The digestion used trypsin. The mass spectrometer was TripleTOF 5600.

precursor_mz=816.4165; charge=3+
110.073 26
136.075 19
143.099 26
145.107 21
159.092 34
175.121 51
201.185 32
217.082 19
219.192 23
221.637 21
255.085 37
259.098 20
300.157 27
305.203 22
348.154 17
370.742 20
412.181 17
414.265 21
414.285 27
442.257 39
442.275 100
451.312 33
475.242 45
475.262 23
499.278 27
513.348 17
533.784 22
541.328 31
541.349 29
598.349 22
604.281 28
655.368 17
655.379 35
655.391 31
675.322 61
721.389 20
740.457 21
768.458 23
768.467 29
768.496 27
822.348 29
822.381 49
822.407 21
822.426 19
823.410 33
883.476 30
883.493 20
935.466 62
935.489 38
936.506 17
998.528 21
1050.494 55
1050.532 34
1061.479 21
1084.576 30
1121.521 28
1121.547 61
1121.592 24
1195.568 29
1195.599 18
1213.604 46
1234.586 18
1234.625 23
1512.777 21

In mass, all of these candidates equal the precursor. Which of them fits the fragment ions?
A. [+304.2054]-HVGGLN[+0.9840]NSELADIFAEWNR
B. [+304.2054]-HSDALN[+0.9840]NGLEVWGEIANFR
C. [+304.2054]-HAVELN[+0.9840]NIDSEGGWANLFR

Answer A: [+304.2054]-HVGGLN[+0.9840]NSELADIFAEWNR. A count of matched b and y ions gives 20 for A, 3 for B and 3 for C.

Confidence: 0.98
What each peak is: 110.073 = imm H, 159.092 = imm W, 175.121 = y1, 217.082 = SE internal, 221.637 = b1^2+, 300.157 = LAD internal, 348.154 = FAE internal, 414.285 = a1, 442.257 = b6^2+, 442.275 = b1, 475.242 = y3, 499.278 = b7^2+, 513.348 = a2, 533.784 = b8-18^2+, 541.349 = b2, 604.281 = y4, 655.379 = b4, 675.322 = y5, 768.467 = b5, 822.381 = y6, 883.493 = b6, 935.466 = y7, 1050.494 = y8, 1084.576 = b8, 1121.547 = y9, 1195.599 = b9-18, 1213.604 = b9, 1234.625 = y10, 1512.777 = b12